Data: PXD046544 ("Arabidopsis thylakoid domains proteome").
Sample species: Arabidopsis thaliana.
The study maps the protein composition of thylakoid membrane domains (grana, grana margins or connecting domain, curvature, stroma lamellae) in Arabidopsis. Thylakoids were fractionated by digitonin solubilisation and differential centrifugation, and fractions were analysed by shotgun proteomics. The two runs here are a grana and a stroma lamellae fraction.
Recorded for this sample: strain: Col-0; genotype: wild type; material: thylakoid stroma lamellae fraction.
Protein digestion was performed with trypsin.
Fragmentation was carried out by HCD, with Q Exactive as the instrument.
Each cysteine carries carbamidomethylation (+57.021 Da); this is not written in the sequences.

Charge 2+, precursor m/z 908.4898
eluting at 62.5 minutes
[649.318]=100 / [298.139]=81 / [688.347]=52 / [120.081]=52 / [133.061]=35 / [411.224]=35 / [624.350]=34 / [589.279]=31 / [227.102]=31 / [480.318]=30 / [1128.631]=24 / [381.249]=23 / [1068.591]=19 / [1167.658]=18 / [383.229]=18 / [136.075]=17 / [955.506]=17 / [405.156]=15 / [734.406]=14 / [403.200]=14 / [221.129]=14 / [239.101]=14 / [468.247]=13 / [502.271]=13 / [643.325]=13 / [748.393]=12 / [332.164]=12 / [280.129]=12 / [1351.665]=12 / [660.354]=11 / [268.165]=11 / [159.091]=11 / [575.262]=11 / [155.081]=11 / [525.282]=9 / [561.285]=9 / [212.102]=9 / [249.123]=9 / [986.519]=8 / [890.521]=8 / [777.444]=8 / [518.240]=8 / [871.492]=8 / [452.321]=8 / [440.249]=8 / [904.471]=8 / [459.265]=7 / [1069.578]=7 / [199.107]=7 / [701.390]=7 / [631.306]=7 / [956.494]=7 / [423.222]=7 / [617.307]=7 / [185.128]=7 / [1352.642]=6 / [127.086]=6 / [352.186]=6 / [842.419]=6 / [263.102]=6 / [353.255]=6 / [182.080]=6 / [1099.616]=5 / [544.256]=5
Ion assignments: 182.080 -> y1 +Y, 239.101 -> y2 +G, 352.186 -> y3 +L, 423.222 -> y4 +A, 649.318 -> y6 +PE, 748.393 -> y7 +V, 1128.631 -> y11, 405.156 -> b3 +WAM[+15.9949], 518.240 -> b4 +L, 589.279 -> b5 +A, 688.347 -> b6 +V, 842.419 -> b8 +PG, 955.506 -> b9 +I, 1068.591 -> b10 +L, 1167.658 -> b11 +V, 631.306 -> y6-H2O, 525.282 -> b5-CH4SO, 624.350 -> b6-CH4SO, 561.285 -> a5, 660.354 -> a6, 268.165 -> internal-AVP, 280.129 -> internal-PEA-H2O, 298.139 -> internal-PEA, 332.164 -> internal-AM[+15.9949]L, 381.249 -> internal-LAVP, 403.200 -> internal-AM[+15.9949]LA, 411.224 -> internal-PEAL, 468.247 -> internal-PEALG, 480.318 -> internal-PGILV, 136.075 -> immonium Y, 159.091 -> immonium W
Peptide call: WAM[+15.9949]LAVPGILVPEALGY, 70% or W[+15.9949]AMLAVPGILVPEALGY, 30%
Localization is not certain.
Source protein: Chlorophyll a-b binding protein 6, chloroplastic (LHCA1, Q01667) | Residues: 93-109 | Precursor neutral mass: 1814.965 Da